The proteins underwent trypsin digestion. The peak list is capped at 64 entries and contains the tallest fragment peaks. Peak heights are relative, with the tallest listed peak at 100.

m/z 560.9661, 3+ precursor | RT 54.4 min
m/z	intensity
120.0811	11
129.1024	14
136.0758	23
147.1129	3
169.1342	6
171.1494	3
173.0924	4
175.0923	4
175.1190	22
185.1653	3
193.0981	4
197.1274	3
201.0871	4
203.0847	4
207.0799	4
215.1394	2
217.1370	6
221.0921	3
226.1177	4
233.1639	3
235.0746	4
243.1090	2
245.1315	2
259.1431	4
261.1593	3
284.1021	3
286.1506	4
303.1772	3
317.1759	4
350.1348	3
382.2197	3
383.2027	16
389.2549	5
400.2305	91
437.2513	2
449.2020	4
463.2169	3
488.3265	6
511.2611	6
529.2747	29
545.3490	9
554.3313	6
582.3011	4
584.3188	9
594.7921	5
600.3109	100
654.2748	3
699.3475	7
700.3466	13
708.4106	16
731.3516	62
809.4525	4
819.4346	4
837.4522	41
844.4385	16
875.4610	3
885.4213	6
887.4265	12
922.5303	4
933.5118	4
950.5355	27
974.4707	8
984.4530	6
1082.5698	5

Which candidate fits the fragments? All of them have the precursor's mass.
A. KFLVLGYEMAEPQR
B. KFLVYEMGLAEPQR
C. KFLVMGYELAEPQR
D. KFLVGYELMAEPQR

The peptide is KFLVGYELMAEPQR (D). Count the b and y ions that match: 9 for A, 7 for B, 7 for C and 13 for D.

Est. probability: 99%
Annotation:
* 175.12 = y1
* 303.18 = y2
* 400.23 = y3
* 529.27 = y4
* 600.31 = y5
* 731.35 = y6
* 844.44 = y7
* 389.25 = b3
* 488.33 = b4
* 545.35 = b5
* 708.41 = b6
* 837.45 = b7
* 950.54 = b8
* 286.15 = y2-NH3
* 382.22 = y3-H2O
* 383.20 = y3-NH3
* 511.26 = y4-H2O
* 582.30 = y5-H2O
* 259.14 = b2-NH3
* 819.43 = b7-H2O
* 933.51 = b8-NH3
* 809.45 = a7
* 173.09 = int(AE-CO)
* 175.09 = int(MA-CO)
* 193.10 = int(GY-CO)
* 201.09 = int(AE)
* 203.08 = int(MA)
* 217.14 = int(LM-CO)
* 221.09 = int(GY)
* 226.12 = int(PQ)
* 233.16 = int(FL-CO)
* 245.13 = int(LM)
* 261.16 = int(FL)
* 350.13 = int(GYE)
* 449.20 = int(VGYE)
* 463.22 = int(GYEL)
* 120.08 = imm F
* 136.08 = imm Y
Another precursor seems to contribute: M(ox)SWDFYVR, 2+, precursor 560.25. Ions: b2 235.07, y3 437.25, y4 584.32, y5 699.35, y6 885.42